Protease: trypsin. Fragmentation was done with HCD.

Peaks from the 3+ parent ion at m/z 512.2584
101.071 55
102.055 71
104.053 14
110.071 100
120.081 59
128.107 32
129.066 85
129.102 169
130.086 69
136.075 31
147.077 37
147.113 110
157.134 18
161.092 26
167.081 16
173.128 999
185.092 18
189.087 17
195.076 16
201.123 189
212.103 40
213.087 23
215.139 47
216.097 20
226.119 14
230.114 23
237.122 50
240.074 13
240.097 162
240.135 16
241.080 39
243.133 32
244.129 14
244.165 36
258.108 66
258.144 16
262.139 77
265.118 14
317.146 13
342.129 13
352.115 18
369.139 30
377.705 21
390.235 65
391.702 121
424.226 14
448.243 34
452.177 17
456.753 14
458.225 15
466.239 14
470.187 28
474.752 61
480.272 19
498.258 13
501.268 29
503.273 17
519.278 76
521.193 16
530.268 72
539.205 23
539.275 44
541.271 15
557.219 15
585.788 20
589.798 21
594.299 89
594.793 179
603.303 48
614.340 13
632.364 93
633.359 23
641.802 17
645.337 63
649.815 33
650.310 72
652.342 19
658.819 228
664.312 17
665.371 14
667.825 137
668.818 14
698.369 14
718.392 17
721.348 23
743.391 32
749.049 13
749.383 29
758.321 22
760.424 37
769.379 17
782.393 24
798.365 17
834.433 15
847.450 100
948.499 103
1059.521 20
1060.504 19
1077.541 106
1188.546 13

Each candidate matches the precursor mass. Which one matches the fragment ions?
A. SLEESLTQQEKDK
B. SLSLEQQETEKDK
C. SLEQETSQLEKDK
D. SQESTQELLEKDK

Candidate C.

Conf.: 0.99
What each peak is: 173.128 -> a(2)+; 658.819 -> y(11)-H2O++; 201.123 -> b(2)+; 594.793 -> y(10)-NH3++; 129.102 -> y(1)-H2O+; 240.097 -> internal EQ-H2O; 667.825 -> y(11)++; 147.113 -> y(1)+; 1077.541 -> y(9)+; 948.499 -> y(8)+; 847.450 -> y(7)+; 632.364 -> y(5)+; 594.299 -> y(10)-H2O++; 262.139 -> y(2)+; 519.278 -> y(4)+; 530.268 -> y(9)-H2O++; 102.055 -> imm E; 130.086 -> y(1)-NH3+; 258.108 -> internal EQ; 390.235 -> y(3)+; 474.752 -> y(8)++; 101.071 -> imm Q; 603.303 -> y(10)++; 215.139 -> internal LE-CO; 539.275 -> y(9)++; 760.424 -> y(6)+; 243.133 -> internal LE; 743.391 -> y(6)-NH3+; 501.268 -> y(4)-H2O+; 161.092 -> internal TS-CO; 230.114 -> internal EQ-CO; 758.321 -> b(7)-NH3+; 216.097 -> internal SQ; 1059.521 -> y(9)-H2O+; 189.087 -> internal TS; 258.144 -> internal EK; 240.135 -> internal EK-H2O; 458.225 -> b(4)+; 466.239 -> y(8)-NH3++; 244.129 -> y(2)-H2O+; 424.226 -> y(7)++; 317.146 -> internal TSQ